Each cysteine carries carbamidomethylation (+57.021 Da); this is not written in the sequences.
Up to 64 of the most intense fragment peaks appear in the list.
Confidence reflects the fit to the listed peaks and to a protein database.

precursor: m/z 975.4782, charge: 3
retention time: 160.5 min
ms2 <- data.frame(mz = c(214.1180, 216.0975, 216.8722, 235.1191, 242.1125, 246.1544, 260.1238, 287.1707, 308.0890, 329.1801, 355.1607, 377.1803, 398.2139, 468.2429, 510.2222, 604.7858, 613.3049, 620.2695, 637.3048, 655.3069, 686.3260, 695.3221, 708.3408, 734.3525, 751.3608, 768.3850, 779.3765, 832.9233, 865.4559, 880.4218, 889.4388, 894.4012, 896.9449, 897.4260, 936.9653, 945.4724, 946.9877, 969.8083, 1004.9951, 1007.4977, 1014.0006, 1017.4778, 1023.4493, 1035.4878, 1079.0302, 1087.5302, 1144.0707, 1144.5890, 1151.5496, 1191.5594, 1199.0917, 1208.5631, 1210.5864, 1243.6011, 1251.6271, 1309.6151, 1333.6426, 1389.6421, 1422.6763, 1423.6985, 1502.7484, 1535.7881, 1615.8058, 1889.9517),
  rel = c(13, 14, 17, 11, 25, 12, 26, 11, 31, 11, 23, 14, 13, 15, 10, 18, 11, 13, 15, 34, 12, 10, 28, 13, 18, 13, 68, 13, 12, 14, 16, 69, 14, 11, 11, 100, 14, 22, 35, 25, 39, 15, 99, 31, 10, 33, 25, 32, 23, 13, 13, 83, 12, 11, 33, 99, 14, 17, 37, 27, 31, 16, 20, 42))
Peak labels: SQ internal at 216.0975 | HP internal at 235.1191 | b3-H2O at 242.1125 | y2 at 246.1544 | b3 at 260.1238 | TGK internal at 287.1707 | SQL internal at 329.1801 | PEQ internal at 355.1607 | PEQL internal at 468.2429 | b5 at 510.2222 | y11^2+ at 604.7858 | b6-H2O at 620.2695 | y5 at 637.3048 | y12^2+ at 655.3069 | b12-H2O^2+ at 686.3260 | b12^2+ at 695.3221 | y6 at 708.3408 | b7 at 751.3608 | y14^2+ at 768.3850 | y7 at 779.3765 | b8-H2O at 880.4218 | y8 at 894.4012 | y16^2+ at 896.9449 | y17-NH3^2+ at 936.9653 | y17^2+ at 945.4724 | precursor-NH3^3+ at 969.8083 | y18-H2O^2+ at 1004.9951 | b18-NH3^2+ at 1007.4977 | y18^2+ at 1014.0006 | b9-H2O at 1017.4778 | y9 at 1023.4493 | b9 at 1035.4878 | y19-NH3^2+ at 1079.0302 | y19^2+ at 1087.5302 | y20^2+ at 1144.0707 | y10 at 1151.5496 | y21-H2O^2+ at 1199.0917 | y11 at 1208.5631 | y22^2+ at 1251.6271 | y12 at 1309.6151 | b12 at 1389.6421 | y13 at 1422.6763 | b13 at 1502.7484 | y14 at 1535.7881 | b14 at 1615.8058 | y17 at 1889.9517
Proposed sequence: TGTYSQLFHPEQLITGKEDAANNYAR
Estimated confidence: very strong, 99%
Lower-ranked matches: none
Modifications: none | Formula: C128H194N36O43 | Cleavages seen: 19 of 25 | From protein: Tubulin, alpha 2 isoform X1 (tuba2, A0AC58GPU6) | Position in protein: 89-114 | Taxon: Danio rerio | Measured neutral mass: 2923.413 Da | Stretches of unproven order: T1-T3, E11-Q12, N22-Y24, A25-R26

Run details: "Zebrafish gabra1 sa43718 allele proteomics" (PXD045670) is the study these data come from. The sample derives from Danio rerio. Peptides were generated by digestion with trypsin. Spectrometer: Q Exactive.